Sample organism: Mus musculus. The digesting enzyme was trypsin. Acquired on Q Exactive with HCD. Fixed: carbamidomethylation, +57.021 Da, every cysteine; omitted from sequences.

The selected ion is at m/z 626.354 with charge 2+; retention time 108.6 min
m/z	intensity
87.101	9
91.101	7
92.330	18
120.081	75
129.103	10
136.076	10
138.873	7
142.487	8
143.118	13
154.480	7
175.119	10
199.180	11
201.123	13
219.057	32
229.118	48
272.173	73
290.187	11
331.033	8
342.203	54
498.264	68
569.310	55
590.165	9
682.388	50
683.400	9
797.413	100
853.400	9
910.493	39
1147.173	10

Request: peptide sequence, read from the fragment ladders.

Taking the precursor at m/z 626.354 with its charge of 2+, we get a neutral mass of 1250.693 Da.

From a start of water plus a proton (19.018), the y ions read from the C-terminal end:
y1 175.119: +156.101 = R
y2 272.173: +97.054 = P
y4 498.264: +226.091 = a mass that would fit E + P
y5 569.310: +71.046 = A
y6 682.388: +113.078 = L/I
y7 797.413: +115.025 = D
y8 910.493: +113.080 = L/I
Mass difference, last y ion to MH+: 341.21 = unidentified residues

b series, N-terminal end first, starting from the mass of a proton (1.007):
b2 229.118: +228.111 = a mass that would fit D + L/I, or E + V, or M + P
b3 342.203: +113.085 = L/I
b 683.400: +341.197 = unidentified residues

What the steps support is <228.111>LLDLA<226.091>PR; they leave the rest open. Read L as L or I.

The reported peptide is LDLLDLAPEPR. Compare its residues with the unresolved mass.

228.111 = LD (calculated 228.111)
226.091 = PE (calculated 226.095)
Peptide mass: 1250.687 Da (calculated).

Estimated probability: 99%
Assignments:
797.413,y7
272.173,y2
498.264,y4
569.310,y5
342.203,b3
682.388,y6
229.118,b2
910.493,y8
201.123,a2
175.119,y1
683.400,b6